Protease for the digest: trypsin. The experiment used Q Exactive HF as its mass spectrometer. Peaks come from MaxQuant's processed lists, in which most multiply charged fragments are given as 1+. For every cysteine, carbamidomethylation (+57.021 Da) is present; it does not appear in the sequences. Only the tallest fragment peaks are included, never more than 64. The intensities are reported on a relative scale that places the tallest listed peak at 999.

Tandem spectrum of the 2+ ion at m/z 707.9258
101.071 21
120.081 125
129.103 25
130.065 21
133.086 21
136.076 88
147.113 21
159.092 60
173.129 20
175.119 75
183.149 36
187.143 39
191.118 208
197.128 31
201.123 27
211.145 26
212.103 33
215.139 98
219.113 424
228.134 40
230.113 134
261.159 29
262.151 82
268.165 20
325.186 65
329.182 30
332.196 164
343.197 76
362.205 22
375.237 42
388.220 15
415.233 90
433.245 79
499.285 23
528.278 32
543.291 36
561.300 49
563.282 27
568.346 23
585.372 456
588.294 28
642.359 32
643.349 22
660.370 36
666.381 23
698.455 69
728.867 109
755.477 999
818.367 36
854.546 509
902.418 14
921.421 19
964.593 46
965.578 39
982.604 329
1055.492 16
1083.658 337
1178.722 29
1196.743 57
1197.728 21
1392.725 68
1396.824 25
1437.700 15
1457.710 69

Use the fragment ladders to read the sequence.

Precursor m/z 707.9258 at 2+ works out to 1413.837 Da neutral mass.

y ions, from the C-terminus, starting at water plus a proton (19.018):
y1 175.119: +156.101 = R
y2 262.151: +87.032 = S
y3 375.237: +113.086 = L/I
y5 585.372: +210.135 = a gap consistent with L/I + P
y6 698.455: +113.083 = L/I
y7 755.477: +57.022 = G
y8 854.546: +99.069 = V
y9 982.604: +128.058 = Q
y10 1083.658: +101.054 = T
y11 1196.743: +113.085 = L/I
The whole peptide (MH+) lies 218.10 above the last y ion, matching a gap consistent with A + F

From a start of one proton (1.007), the b ions read from the N-terminal end:
b2 219.113: +218.106 = a gap consistent with A + F
b3 332.196: +113.083 = L/I
b4 433.245: +101.049 = T
b5 561.300: +128.055 = Q
b6 660.370: +99.070 = V

Sequence with mass gaps: <218.106>LTQVGL<210.135>LSR. Mass does not tell L from I, so L stands for either.

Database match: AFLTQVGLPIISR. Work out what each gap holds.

218.106: AF, 218.106 by calculation
210.135: PI, 210.137 by calculation
The peptide's calculated mass is 1413.834 Da.

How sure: very strong
Explained peaks:
imm. Q	101.07
imm. F	120.08
internal IS-CO	173.13
y1	175.12
internal LP-CO	183.15
internal LT-CO	187.14
a2	191.12
internal LT-H2O	197.13
internal IS	201.12
internal LP	211.15
internal TQ-H2O	212.10
internal LT	215.14
b2	219.11
internal QV	228.13
internal TQ	230.11
internal FL	261.16
y2	262.15
internal GLP	268.17
internal LTQ-H2O	325.19
internal TQV	329.18
b3	332.20
internal LTQ	343.20
internal FLT	362.21
y3	375.24
b4-H2O	415.23
b4	433.25
b5-H2O	543.29
b5	561.30
y5-NH3	568.35
y5	585.37
b6-H2O	642.36
b6-NH3	643.35
b6	660.37
y6	698.46
y7	755.48
y8	854.55
y9-H2O	964.59
y9-NH3	965.58
y9	982.60
y10	1083.66
y11-H2O	1178.72
y11	1196.74